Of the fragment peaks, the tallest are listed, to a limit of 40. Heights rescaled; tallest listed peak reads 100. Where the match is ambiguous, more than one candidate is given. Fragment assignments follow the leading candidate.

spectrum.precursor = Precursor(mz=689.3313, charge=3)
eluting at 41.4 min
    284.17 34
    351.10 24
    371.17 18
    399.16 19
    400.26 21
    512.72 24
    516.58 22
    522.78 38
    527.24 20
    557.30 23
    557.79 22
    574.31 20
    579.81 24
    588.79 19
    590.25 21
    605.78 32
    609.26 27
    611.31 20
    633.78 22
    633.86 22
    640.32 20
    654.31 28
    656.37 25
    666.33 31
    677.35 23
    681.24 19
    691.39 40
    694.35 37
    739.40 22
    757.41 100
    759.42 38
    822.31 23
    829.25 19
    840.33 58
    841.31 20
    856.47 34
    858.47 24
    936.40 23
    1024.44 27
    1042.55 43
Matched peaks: y2 at 284.17; y5 at 557.30; y6 at 656.37; y7 at 757.41; y8 at 856.47; y10 at 1042.55; b8 at 840.33; b10 at 1024.44; y7-H2O at 739.40; b8-H2O at 822.31; internal-PFGSYG at 609.26
Putative IDs:
  C[Carbamidomethyl]APFGSYGIAGEVTVTTAHK, 0.90
Molecular formula: C91H140N24O29S; Calculated mass: 2064.9939 Da; Backbone bonds with an ion: 7 of 19; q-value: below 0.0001; Residues the ladder does not order: C1-G8, I9-A10, G11-E12, T16-A18, H19-K20

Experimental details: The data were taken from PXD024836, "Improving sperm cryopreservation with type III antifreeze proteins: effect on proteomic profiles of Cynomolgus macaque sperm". Proteins were subjected to digestion with trypsin. MS/MS acquired on timsTOF Pro.